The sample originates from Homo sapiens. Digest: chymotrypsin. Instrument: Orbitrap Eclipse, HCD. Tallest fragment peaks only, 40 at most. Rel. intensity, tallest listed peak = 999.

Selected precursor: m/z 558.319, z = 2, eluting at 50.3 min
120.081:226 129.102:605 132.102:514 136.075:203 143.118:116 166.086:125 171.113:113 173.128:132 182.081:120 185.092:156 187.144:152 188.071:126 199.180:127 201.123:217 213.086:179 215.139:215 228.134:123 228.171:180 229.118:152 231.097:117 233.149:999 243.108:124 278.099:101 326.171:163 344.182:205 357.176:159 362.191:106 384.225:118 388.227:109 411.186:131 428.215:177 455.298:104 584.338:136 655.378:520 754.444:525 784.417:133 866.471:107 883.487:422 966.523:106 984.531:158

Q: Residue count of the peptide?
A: It contains 10 residues.

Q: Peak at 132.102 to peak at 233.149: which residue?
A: The gap equals 101.047 and corresponds to threonine (T), which has a residue mass of 101.048.

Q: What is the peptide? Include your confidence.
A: VKNLEAVETL
Probability: 99%
Next best: none found

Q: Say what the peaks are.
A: 132.102: y1; 143.118: internal-AV-CO; 171.113: internal-AV; 201.123: internal-VE-CO; 213.086: internal-ET-H2O; 215.139: y2-H2O; 228.134: internal-NL; 228.171: b2; 229.118: internal-VE; 231.097: internal-ET; 233.149: y2; 344.182: y3-H2O; 357.176: internal-NLE; 362.191: y3; 428.215: internal-NLEA; 455.298: b4; 584.338: b5; 655.378: b6; 754.444: b7; 883.487: b8; 966.523: b9-H2O; 984.531: b9

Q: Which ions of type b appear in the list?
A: b2, b4, b5, b6, b7, b8 and b9.

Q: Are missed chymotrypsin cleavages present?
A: 1, C-terminal to L4.